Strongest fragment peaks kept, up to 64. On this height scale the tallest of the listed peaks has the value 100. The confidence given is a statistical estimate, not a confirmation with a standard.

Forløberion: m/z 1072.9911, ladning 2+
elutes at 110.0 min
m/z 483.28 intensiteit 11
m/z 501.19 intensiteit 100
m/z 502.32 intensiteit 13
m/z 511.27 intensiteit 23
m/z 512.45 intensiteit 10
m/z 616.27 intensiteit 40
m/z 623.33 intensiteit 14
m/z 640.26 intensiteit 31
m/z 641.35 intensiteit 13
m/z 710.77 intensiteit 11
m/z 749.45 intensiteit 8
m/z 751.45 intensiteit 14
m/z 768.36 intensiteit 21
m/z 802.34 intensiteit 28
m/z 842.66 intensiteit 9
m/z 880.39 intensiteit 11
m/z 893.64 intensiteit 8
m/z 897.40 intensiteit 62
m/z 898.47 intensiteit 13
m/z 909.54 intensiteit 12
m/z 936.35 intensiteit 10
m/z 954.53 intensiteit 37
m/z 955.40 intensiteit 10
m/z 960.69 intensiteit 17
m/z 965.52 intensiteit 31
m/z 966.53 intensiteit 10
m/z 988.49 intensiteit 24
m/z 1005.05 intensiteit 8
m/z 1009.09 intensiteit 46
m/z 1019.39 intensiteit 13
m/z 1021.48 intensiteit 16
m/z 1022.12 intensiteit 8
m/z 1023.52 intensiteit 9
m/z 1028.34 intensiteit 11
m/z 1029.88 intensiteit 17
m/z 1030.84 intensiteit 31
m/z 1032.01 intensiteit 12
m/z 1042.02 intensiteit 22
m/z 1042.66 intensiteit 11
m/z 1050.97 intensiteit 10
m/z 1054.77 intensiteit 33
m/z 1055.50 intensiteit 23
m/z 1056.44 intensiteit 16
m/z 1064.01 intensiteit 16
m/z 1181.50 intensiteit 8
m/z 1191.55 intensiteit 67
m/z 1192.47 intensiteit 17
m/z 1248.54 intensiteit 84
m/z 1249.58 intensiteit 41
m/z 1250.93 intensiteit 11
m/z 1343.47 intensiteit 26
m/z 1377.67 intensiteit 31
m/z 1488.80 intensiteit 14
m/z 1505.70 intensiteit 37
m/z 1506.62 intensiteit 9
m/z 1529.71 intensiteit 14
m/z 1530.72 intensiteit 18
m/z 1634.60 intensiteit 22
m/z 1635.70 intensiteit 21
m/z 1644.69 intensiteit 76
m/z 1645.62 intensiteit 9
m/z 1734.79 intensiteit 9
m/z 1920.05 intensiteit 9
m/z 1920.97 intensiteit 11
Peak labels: a4 or y4-H2O = 483.28, y4 = 501.19, y4 13C = 502.32, b4 = 511.27, b4 13C = 512.45, y5 = 616.27, b5 = 640.26, b5 13C = 641.35, b6-NH3 = 751.45, b6 = 768.36, y6 = 802.34, b7-NH3 = 880.39, b7 = 897.40, b7 13C = 898.47, b8-H2O = 936.35, b8 = 954.53, b8 13C = 955.40, y15²⁺ = 960.69, y7 = 965.52, y7 13C = 966.53, y16²⁺ = 1009.09, a9 = 1023.52, parent-H2O²⁺ = 1064.01, y9 = 1191.55, y9 13C = 1192.47, y10 = 1248.54, y10 13C = 1249.58, b11 = 1343.47, y11 = 1377.67, y12 = 1505.70, y12 13C = 1506.62, b12 = 1529.71, y13 = 1634.60, y13 13C = 1635.70, b13 = 1644.69, b13 13C = 1645.62
Match: (+57.02)-APWVEQEGPEYWDPQTR [80%]

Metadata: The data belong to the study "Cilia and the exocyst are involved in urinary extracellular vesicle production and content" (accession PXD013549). This one is from Canis lupus familiaris. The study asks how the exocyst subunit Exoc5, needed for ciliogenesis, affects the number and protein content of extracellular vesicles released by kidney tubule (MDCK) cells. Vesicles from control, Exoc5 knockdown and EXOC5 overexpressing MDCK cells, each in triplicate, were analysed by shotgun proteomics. EVs from conditioned medium isolated by differential ultracentrifugation (143,000 x g); reduced, alkylated, trypsin-digested with deoxycholate, Strata-X cleanup; nano-LC C18 5–50% acetonitrile gradient on Orbitrap Elite. Sample details: strain: MDCK; material: extracellular vesicles from conditioned medium; medium: MEM with 5% exosome-depleted FBS; extract: ultracentrifugation pellet, tryptic digest. Digest: trypsin. Run on LTQ Orbitrap Elite. MS2 resolution: low (0.5 m/z tolerance).